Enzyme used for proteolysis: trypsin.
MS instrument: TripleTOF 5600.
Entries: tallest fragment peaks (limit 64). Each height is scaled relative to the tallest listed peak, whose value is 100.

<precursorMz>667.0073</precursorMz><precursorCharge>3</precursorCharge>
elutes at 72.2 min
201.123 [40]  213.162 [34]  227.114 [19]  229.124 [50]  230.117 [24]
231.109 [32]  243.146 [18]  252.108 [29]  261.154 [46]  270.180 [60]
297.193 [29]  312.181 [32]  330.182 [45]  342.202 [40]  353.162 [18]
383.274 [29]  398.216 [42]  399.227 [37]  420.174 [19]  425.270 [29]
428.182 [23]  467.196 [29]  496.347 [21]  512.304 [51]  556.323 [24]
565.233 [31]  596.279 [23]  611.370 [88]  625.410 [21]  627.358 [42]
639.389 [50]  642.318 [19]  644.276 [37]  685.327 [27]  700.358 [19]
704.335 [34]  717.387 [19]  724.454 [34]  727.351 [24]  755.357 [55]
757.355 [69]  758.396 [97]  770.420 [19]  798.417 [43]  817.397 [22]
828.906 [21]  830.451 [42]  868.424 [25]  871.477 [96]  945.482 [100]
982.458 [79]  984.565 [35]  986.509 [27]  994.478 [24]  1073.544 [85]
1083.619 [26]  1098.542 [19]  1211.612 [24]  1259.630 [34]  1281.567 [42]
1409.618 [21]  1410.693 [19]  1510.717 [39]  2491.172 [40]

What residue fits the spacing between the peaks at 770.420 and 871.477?
Subtraction gives 101.057, which matches the residue mass of threonine (T) (101.048).

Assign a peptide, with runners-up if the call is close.
AGTLSFYSVSDTMTLLHR [near certain]

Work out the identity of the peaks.
312.181 is y2; 425.270 is y3; 639.389 is y5; 770.420 is y6; 871.477 is y7; 986.509 is y8; 1073.544 is y9; 1259.630 is y11; 828.906 is y14++; 230.117 is b3

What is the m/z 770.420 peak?
Ion: y6. m/z: 770.420. Corresponds to the last 6 residues (MTLLHR), charge 1+.